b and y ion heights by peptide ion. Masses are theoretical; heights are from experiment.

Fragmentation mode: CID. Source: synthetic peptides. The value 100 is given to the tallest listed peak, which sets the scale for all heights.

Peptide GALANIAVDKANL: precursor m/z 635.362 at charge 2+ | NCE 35
(242.150 5%) = b3
(246.145 16%) = y2
(313.187 5%) = b4
(317.182 4%) = y3
(330.190 1%) = y6^2+
(422.250 1%) = y8^2+
(427.230 6%) = b5
(445.277 12%) = y4
(477.274 1%) = b10^2+
(479.272 1%) = y9^2+
(512.793 18%) = b11^2+
(514.790 3%) = y10^2+
(540.314 34%) = b6
(560.304 46%) = y5
(571.332 13%) = y11^2+
(606.851 1%) = y12^2+
(611.351 8%) = b7
(659.372 35%) = y6
(710.420 26%) = b8
(730.409 100%) = y7
(825.446 15%) = b9
(843.493 16%) = y8
(953.541 20%) = b10
(957.536 22%) = y9
(1024.579 75%) = b11
(1028.573 8%) = y10
(1138.621 4%) = b12
(1141.658 1%) = y11

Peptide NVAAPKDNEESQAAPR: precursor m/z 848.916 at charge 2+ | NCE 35
(272.172 5%) = y2
(285.156 11%) = b3
(343.209 4%) = y3
(356.193 4%) = b4
(405.709 1%) = b8^2+
(414.246 3%) = y4
(453.246 1%) = b5
(501.236 1%) = y9^2+
(534.751 1%) = b10^2+
(542.305 2%) = y5
(581.341 1%) = b6
(622.797 5%) = y11^2+
(629.337 12%) = y6
(642.297 1%) = b12^2+
(671.323 78%) = y12^2+
(677.815 1%) = b13^2+
(696.367 7%) = b7
(706.842 32%) = y13^2+
(713.334 3%) = b14^2+
(742.360 33%) = y14^2+
(758.379 11%) = y7
(791.895 7%) = y15^2+
(810.410 1%) = b8
(887.422 4%) = y8
(939.453 4%) = b9
(1001.465 20%) = y9
(1068.496 4%) = b10
(1116.492 26%) = y10
(1155.528 1%) = b11
(1244.587 6%) = y11
(1283.586 1%) = b12
(1341.639 100%) = y12
(1354.623 3%) = b13
(1412.676 12%) = y13
(1425.661 6%) = b14
(1483.714 9%) = y14
(1522.713 1%) = b15

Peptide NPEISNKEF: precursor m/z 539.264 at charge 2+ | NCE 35
(166.086 23%) = y1
(212.103 19%) = b2
(269.137 1%) = y4^2+
(295.129 6%) = y2
(312.653 3%) = y5^2+
(341.146 26%) = b3
(369.195 1%) = y6^2+
(392.203 7%) = b7^2+
(423.224 7%) = y3
(433.716 4%) = y7^2+
(454.230 29%) = b4
(456.725 80%) = b8^2+
(482.243 100%) = y8^2+
(541.262 1%) = b5
(624.299 77%) = y5
(655.305 4%) = b6
(737.383 44%) = y6
(783.400 22%) = b7
(866.425 15%) = y7
(912.442 73%) = b8
(963.478 1%) = y8

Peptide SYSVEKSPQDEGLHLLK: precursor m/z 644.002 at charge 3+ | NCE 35
(187.144 1%) = y3^2+
(251.103 6%) = b2
(260.197 1%) = y2
(312.216 1%) = y5^2+
(338.135 3%) = b3
(340.726 1%) = y6^2+
(373.281 1%) = y3
(391.190 1%) = b7^2+
(405.248 1%) = y7^2+
(437.203 1%) = b4
(439.716 1%) = b8^2+
(462.761 1%) = y8^2+
(503.746 1%) = b9^2+
(510.340 2%) = y4
(526.790 1%) = y9^2+
(566.246 1%) = b5
(575.317 4%) = y10^2+
(618.833 5%) = y11^2+
(623.424 1%) = y5
(625.780 1%) = b11^2+
(654.291 1%) = b12^2+
(680.445 4%) = y6
(682.880 8%) = y12^2+
(694.341 1%) = b6
(710.833 1%) = b13^2+
(747.402 12%) = y13^2+
(779.363 1%) = b14^2+
(781.373 2%) = b7
(796.936 24%) = y14^2+
(809.488 3%) = y7
(835.905 4%) = b15^2+
(840.452 100%) = y15^2+
(878.425 1%) = b8
(892.447 5%) = b16^2+
(921.983 1%) = y16^2+
(924.515 4%) = y8
(1006.484 1%) = b9
(1052.573 1%) = y9
(1121.511 1%) = b10
(1149.626 2%) = y10
(1236.658 1%) = y11
(1250.554 1%) = b11
(1307.575 1%) = b12
(1420.659 1%) = b13
(1493.796 1%) = y13

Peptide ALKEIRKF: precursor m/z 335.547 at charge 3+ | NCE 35
(157.115 18%) = b3^2+
(166.086 4%) = y1
(185.128 6%) = b2
(225.645 1%) = y3^2+
(278.179 1%) = b5^2+
(282.187 100%) = y4^2+
(294.181 1%) = y2
(313.223 6%) = b3
(346.708 2%) = y5^2+
(356.229 1%) = b6^2+
(410.756 60%) = y6^2+
(420.277 9%) = b7^2+
(442.266 25%) = b4
(450.282 1%) = y3
(467.298 26%) = y7^2+
(555.350 1%) = b5
(563.366 2%) = y4
(692.409 3%) = y5
(711.451 1%) = b6

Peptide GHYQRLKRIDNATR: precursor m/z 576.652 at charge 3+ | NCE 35
(175.119 6%) = y1
(195.088 10%) = b2
(276.167 1%) = y2
(345.182 1%) = y6^2+
(347.204 3%) = y3
(358.151 3%) = b3
(423.233 4%) = y7^2+
(442.248 2%) = b7^2+
(461.247 50%) = y4
(486.210 2%) = b4
(487.281 2%) = y8^2+
(520.299 15%) = b8^2+
(543.823 14%) = y9^2+
(576.841 1%) = b9^2+
(621.873 1%) = y10^2+
(634.355 100%) = b10^2+
(642.311 11%) = b5
(685.902 2%) = y11^2+
(689.358 11%) = y6
(691.376 10%) = b11^2+
(726.895 8%) = b12^2+
(755.395 19%) = b6
(767.434 4%) = y12^2+
(777.418 18%) = b13^2+
(883.490 1%) = b7
(1039.591 1%) = b8

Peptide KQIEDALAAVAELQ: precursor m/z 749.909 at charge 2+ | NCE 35
(257.161 1%) = b2
(260.160 18%) = y2
(370.245 3%) = b3
(389.203 5%) = y3
(435.240 1%) = b8^2+
(460.240 30%) = y4
(470.759 2%) = b9^2+
(499.287 4%) = b4
(520.293 8%) = b10^2+
(555.811 15%) = b11^2+
(559.309 32%) = y5
(614.314 7%) = b5
(620.333 55%) = b12^2+
(630.346 27%) = y6
(676.875 42%) = b13^2+
(685.352 11%) = b6
(701.383 20%) = y7
(798.436 26%) = b7
(814.467 6%) = y8
(869.473 42%) = b8
(885.504 4%) = y9
(940.510 60%) = b9
(1000.531 2%) = y10
(1039.578 100%) = b10
(1110.615 23%) = b11
(1129.573 2%) = y11
(1239.658 37%) = b12
(1242.658 1%) = y12
(1352.742 28%) = b13
(1370.716 1%) = y13

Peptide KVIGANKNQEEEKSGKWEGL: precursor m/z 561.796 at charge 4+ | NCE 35
(171.131 1%) = b3^2+
(189.123 2%) = y2
(228.171 2%) = b2
(235.160 1%) = b5^2+
(237.822 1%) = b7^3+
(275.836 1%) = b8^3+
(292.182 1%) = b6^2+
(302.168 1%) = y8^3+
(318.166 1%) = y3
(318.522 1%) = b9^3+
(341.255 4%) = b3
(345.182 1%) = y9^3+
(345.184 1%) = y6^2+
(356.229 1%) = b7^2+
(388.701 5%) = y7^2+
(398.276 1%) = b4
(404.551 1%) = b11^3+
(413.251 1%) = b8^2+
(431.210 1%) = y11^3+
(447.565 1%) = b12^3+
(452.748 7%) = y8^2+
(469.313 3%) = b5
(473.897 1%) = y12^3+
(477.280 2%) = b9^2+
(490.263 1%) = b13^3+
(504.245 3%) = y4
(511.911 6%) = y13^3+
(517.269 26%) = y9^2+
(519.274 2%) = b14^3+
(538.281 2%) = b15^3+
(541.801 3%) = b10^2+
(554.609 3%) = y14^3+
(581.791 7%) = y10^2+
(583.356 3%) = b6
(592.623 3%) = y15^3+
(606.323 12%) = b11^2+
(616.302 4%) = y16^3+
(632.340 3%) = y5
(635.310 43%) = y17^3+
(643.006 4%) = b17^3+
(646.312 7%) = y11^2+
(670.844 3%) = b12^2+
(686.020 9%) = b18^3+
(689.362 6%) = y6
(705.027 10%) = b19^3+
(706.027 100%) = y19^3+
(710.341 10%) = y12^2+
(711.451 9%) = b7
(734.891 9%) = b13^2+
(767.363 22%) = y13^2+
(776.394 18%) = y7
(778.407 2%) = b14^2+
(806.918 1%) = b15^2+
(825.494 1%) = b8
(831.410 1%) = y14^2+
(870.966 2%) = b16^2+
(888.432 2%) = y15^2+
(904.489 2%) = y8
(923.950 1%) = y16^2+
(952.461 11%) = y17^2+
(953.553 4%) = b9
(1009.003 1%) = y18^2+
(1033.531 1%) = y9
(1082.595 1%) = b10
(1162.574 1%) = y10
(1211.638 1%) = b11
(1291.616 1%) = y11
(1340.680 1%) = b12

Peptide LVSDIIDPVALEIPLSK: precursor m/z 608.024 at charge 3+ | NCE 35
(213.160 34%) = b2
(222.644 2%) = y4^2+
(234.145 2%) = y2
(279.186 2%) = y5^2+
(300.192 4%) = b3
(343.708 3%) = y6^2+
(347.229 2%) = y3
(400.250 29%) = y7^2+
(415.219 7%) = b4
(435.768 45%) = y8^2+
(444.282 70%) = y4
(485.303 3%) = y9^2+
(528.303 30%) = b5
(533.829 26%) = y10^2+
(557.366 75%) = y5
(591.342 45%) = y11^2+
(641.387 32%) = b6
(647.884 41%) = y12^2+
(686.408 100%) = y6
(704.427 18%) = y13^2+
(756.414 36%) = b7
(761.940 23%) = y14^2+
(799.492 66%) = y7
(853.467 28%) = b8
(854.990 13%) = y16^2+
(870.529 79%) = y8
(952.535 51%) = b9
(969.598 3%) = y9
(1023.572 58%) = b10
(1066.651 13%) = y10
(1136.656 5%) = b11
(1181.678 5%) = y11
(1265.699 15%) = b12
(1294.762 1%) = y12
(1378.783 1%) = b13

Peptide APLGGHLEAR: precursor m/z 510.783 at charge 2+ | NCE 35
(169.097 5%) = b2
(175.119 3%) = y1
(246.156 35%) = y2
(267.145 1%) = b6^2+
(282.181 4%) = b3
(313.174 3%) = y5^2+
(339.203 5%) = b4
(341.685 3%) = y6^2+
(370.196 13%) = y7^2+
(375.199 8%) = y3
(388.208 1%) = b8^2+
(396.224 3%) = b5
(423.727 1%) = b9^2+
(426.738 43%) = y8^2+
(475.264 100%) = y9^2+
(488.283 13%) = y4
(533.283 6%) = b6
(625.342 12%) = y5
(646.367 6%) = b7
(682.363 17%) = y6
(739.385 67%) = y7
(775.410 37%) = b8
(846.447 3%) = b9
(852.469 34%) = y8
(949.521 1%) = y9

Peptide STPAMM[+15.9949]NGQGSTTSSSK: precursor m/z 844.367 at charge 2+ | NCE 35
(286.140 1%) = b3
(321.177 1%) = y3
(357.177 1%) = b4
(408.209 2%) = y4
(470.223 1%) = y10^2+
(488.217 1%) = b5
(509.257 1%) = y5
(610.304 2%) = y6
(635.253 1%) = b6
(666.282 2%) = y13^2+
(697.336 2%) = y7
(701.800 1%) = y14^2+
(749.296 1%) = b7
(750.327 100%) = y15^2+
(754.358 5%) = y8
(800.851 1%) = y16^2+
(806.317 1%) = b8
(882.416 1%) = y9
(934.376 1%) = b9
(939.438 3%) = y10
(991.397 1%) = b10
(1053.481 3%) = y11
(1078.429 1%) = b11
(1179.477 1%) = b12
(1200.516 4%) = y12
(1280.525 1%) = b13
(1331.557 3%) = y13
(1367.557 1%) = b14
(1402.594 1%) = y14
(1454.589 1%) = b15
(1499.646 1%) = y15
(1541.621 1%) = b16

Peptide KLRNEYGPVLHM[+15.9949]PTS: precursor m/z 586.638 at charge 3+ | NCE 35
(207.098 1%) = y2
(242.186 1%) = b2
(256.669 1%) = b4^2+
(304.150 16%) = y3
(321.190 2%) = b5^2+
(351.168 1%) = y6^2+
(398.287 2%) = b3
(402.722 9%) = b6^2+
(431.233 7%) = b7^2+
(449.229 9%) = y8^2+
(451.186 5%) = y4
(477.739 5%) = y9^2+
(479.759 7%) = b8^2+
(512.330 1%) = b4
(529.293 13%) = b9^2+
(559.271 22%) = y10^2+
(588.245 1%) = y5
(623.792 1%) = y11^2+
(641.373 3%) = b5
(654.365 31%) = b11^2+
(701.329 4%) = y6
(727.882 100%) = b12^2+
(758.864 3%) = y13^2+
(776.409 2%) = b13^2+
(800.397 2%) = y7
(804.436 5%) = b6
(815.406 12%) = y14^2+
(826.932 8%) = b14^2+
(861.458 8%) = b7
(897.450 4%) = y8
(954.471 4%) = y9
(958.510 1%) = b8
(1057.579 1%) = b9
(1117.535 1%) = y10
(1170.663 1%) = b10
(1246.577 1%) = y11
(1307.722 1%) = b11